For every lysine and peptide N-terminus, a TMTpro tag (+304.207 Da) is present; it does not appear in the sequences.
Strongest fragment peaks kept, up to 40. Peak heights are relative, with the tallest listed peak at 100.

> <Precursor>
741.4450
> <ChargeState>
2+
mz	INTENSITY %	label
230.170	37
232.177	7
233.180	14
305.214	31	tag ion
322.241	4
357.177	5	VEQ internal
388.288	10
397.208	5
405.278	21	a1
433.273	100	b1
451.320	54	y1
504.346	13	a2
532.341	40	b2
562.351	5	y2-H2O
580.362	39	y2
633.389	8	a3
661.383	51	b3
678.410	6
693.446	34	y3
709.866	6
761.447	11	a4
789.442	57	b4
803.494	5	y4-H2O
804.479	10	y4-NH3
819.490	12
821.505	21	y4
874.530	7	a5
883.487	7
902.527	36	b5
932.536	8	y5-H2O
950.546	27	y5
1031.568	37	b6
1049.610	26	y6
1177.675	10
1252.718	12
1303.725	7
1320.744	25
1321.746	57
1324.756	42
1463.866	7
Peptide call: QVEQLEK
ID confidence: secure, 99%
Modifications: only the fixed ones | Molecular formula: C53[13C]14H114N12[15N]4O20 | Error: +0.5 ppm | Explained intensity: 71% | Bonds covered: 6 of 6 | Source protein: Eukaryotic translation initiation factor 3 subunit A (Eif3a, P23116) | Location: 673-679 | Organism: Mus musculus | Residues whose order the peaks leave open: none

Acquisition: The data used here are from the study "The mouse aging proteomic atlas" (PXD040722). Material from Mus musculus was analysed. Sample details: strain: C57BL/6J; genotype: wild type; mixed in run: ages 6, 15, 24 and 30 months. Digestion enzyme: trypsin. Instrument for these spectra: Orbitrap Fusion Lumos.